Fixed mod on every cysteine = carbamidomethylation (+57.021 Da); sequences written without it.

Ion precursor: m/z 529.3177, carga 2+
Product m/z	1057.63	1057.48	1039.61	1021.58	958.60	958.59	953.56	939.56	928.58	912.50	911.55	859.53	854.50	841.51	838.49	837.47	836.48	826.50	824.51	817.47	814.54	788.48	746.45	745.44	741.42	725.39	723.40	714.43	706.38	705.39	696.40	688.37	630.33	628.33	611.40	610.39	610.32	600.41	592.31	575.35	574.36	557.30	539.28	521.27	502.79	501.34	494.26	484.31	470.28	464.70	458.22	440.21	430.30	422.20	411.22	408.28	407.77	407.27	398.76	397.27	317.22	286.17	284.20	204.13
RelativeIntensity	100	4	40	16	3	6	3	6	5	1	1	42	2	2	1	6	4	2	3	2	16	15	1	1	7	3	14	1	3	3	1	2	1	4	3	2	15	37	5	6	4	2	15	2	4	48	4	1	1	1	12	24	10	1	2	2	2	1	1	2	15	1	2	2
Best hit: ENK(+86.04)VAIIGK
How sure: fairly high, 90%
PTMs: hydroxyisobutyrylation on K3; Formula: C47H84N12O15; Theoretical neutral mass: 1056.6179 Da; Error: +2.8 ppm; Share of listed intensity explained: 63%; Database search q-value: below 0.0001; From protein: Isocitrate dehydrogenase [NAD] subunit, mitochondrial (Idh3b, Q91VA7); Position in protein: 105-113; Protein's organism: Mus musculus
Peaks accounted for: y2 204.13; int(VAI) 284.20; y3 317.22; y7++ 407.77; y7++ isotope 408.28; y4 430.30; b3-H2O 440.21; b3 458.22; y5-NH3 484.31; y5 501.34; b4-H2O 539.28; b4 557.30; y6 600.41; b5-H2O 610.32; b5 628.33; b6-H2O 723.40; b6 741.42; y7 814.54; a7 826.50; b7-H2O 836.48; b7-NH3 837.47; b7 854.50; y8-NH3 911.55; y8 928.58; precursor 1057.63

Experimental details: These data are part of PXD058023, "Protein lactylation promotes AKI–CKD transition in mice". Species of origin: Mus musculus. Experimental condition: material: kidney. For digestion, trypsin was used. Mass spectrometer: timsTOF Pro. These are deconvoluted peaks, so an ion of higher charge, the precursor included, can appear at its 1+ m/z.